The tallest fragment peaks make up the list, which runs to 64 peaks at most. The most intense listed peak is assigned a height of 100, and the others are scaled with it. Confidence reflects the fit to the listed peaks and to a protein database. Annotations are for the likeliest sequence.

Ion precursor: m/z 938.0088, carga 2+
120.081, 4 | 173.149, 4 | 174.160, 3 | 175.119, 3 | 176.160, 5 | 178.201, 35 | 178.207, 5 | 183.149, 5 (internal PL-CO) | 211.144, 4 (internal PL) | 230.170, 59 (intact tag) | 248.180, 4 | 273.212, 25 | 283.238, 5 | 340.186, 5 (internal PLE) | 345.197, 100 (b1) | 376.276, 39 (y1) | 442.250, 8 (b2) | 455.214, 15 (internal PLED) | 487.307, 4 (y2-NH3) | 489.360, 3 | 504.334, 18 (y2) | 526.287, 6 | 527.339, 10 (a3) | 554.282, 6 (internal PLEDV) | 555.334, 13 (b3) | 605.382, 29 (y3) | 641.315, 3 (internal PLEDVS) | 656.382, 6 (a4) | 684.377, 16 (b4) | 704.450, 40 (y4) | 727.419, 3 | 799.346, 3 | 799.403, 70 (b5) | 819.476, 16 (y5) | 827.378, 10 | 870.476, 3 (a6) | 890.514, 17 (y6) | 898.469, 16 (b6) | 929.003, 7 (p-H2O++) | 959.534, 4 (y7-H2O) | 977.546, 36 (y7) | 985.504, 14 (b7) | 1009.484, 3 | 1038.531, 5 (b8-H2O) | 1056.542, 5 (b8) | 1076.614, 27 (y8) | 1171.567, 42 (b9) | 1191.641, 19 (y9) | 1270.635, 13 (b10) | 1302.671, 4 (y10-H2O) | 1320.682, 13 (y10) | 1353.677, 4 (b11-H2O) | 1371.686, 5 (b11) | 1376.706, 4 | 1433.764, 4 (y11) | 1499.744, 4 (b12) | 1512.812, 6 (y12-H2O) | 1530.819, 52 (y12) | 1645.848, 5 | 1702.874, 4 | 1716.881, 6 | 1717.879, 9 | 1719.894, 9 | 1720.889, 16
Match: [TMT6plex]-DPLEDVSADVTQK[TMT6plex] (confidence 0.99)
Modifications: a TMT 6/10/11-plex tag on the N-terminus and a TMT 6/10/11-plex tag on K13 | Molecular formula: C75[13C]8H137N17[15N]2O29 | Calculated monoisotopic mass: 1874.0039 Da | Mass error: -0.4 ppm | Source protein: Zinc finger CCCH-type antiviral protein 1 (Zc3hav1, Q3UPF5) | Protein's organism: Mus musculus | Stretches of unproven order: none

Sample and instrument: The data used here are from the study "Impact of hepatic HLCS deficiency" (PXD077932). The sample comes from Mus musculus. The sample: run type: fraction series; material: liver; genotype: Hlcs floxed; time: 24 h fasted; tmt mix: eGFP-injected control and iCre-injected Hlcs liver knockout; fraction: 19. The digesting enzyme was trypsin. Which instrument and fragmentation? Orbitrap Fusion Lumos and HCD.